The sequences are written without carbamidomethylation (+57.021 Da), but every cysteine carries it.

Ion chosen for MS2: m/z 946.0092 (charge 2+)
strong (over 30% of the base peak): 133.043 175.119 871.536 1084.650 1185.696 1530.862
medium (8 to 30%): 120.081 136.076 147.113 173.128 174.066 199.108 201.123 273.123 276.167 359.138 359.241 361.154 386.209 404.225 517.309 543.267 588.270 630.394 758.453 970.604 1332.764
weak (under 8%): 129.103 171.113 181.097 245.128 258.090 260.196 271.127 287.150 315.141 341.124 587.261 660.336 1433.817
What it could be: {"SLCPTFTNVLQLLQTR": "99%"}
Chemical formula: C83H139N23O25S; Intensity explained: 79%; Bond coverage: 14 of 15; Neutral mass: 1890.004 Da; Order not shown by the fragments: S1-L2
Annotation:
| m/z | ion |
|---|---|
| 120.081 | imm. F |
| 133.043 | imm. C(cam) |
| 171.113 | internal PT-28 |
| 173.128 | a_2 |
| 175.119 | y_1 |
| 181.097 | internal PT-18 |
| 199.108 | internal PT |
| 201.123 | b_2 |
| 258.090 | internal CP |
| 276.167 | y_2 |
| 359.138 | internal CPT |
| 361.154 | b_3 |
| 404.225 | y_3 |
| 517.309 | y_4 |
| 630.394 | y_5 |
| 660.336 | internal PTFTNV |
| 758.453 | y_6 |
| 871.536 | y_7 |
| 970.604 | y_8 |
| 1084.650 | y_9 |
| 1185.696 | y_10 |
| 1332.764 | y_11 |
| 1433.817 | y_12 |
| 1530.862 | y_13 |

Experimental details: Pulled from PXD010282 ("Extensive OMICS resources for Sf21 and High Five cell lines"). Species listed for the study: Spodoptera frugiperda and Trichoplusia ni. Sample details: strain: Sf21; material: cells; extract: tryptic peptides, high pH reversed-phase prefractionated; method: MaxQuant Andromeda peak list, HCD FTMS. The enzyme used for digestion was trypsin. Where isotope peaks gave a fragment's charge, it was converted to its singly charged m/z.